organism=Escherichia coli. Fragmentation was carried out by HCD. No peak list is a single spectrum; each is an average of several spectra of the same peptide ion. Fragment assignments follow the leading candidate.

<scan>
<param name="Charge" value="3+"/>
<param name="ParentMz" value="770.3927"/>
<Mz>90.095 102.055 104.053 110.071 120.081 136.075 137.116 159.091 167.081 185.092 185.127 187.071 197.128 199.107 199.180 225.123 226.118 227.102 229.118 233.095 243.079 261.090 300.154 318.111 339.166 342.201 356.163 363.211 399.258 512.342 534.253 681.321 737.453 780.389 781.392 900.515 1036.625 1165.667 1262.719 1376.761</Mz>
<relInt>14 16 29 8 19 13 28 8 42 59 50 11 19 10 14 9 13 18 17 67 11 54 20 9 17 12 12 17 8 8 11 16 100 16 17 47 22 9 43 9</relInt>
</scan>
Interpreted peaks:
185.127	y1 +R(+10.01)
399.258	y3 +TI
512.342	y4 +L
737.453	y6 +PQ
900.515	y7 +Y
1036.625	y8 +K(+8.01)
1165.667	y9 +E
1262.719	y10 +P
1376.761	y11 +N
261.090	b2 +EM
243.079	b2-H2O
356.163	b3-H2O
102.055	a1
233.095	a2
187.071	int DA
199.107	int PE-CO
226.118	int PQ
227.102	int PE
229.118	int LD
300.154	int LDA
318.111	int DAM
342.201	int LLD
363.211	int PEK(+8.01)
104.053	immonium M
136.075	immonium Y
Possible identities:
1) EMLLDAMENPEK(+8.01)YPQLTIR(+10.01) (confident, 99%)
Chemical formula: C88[13C]12H163N19[15N]6O32S2
Protein match: Formate acetyltransferase 1 (pflB, P09373)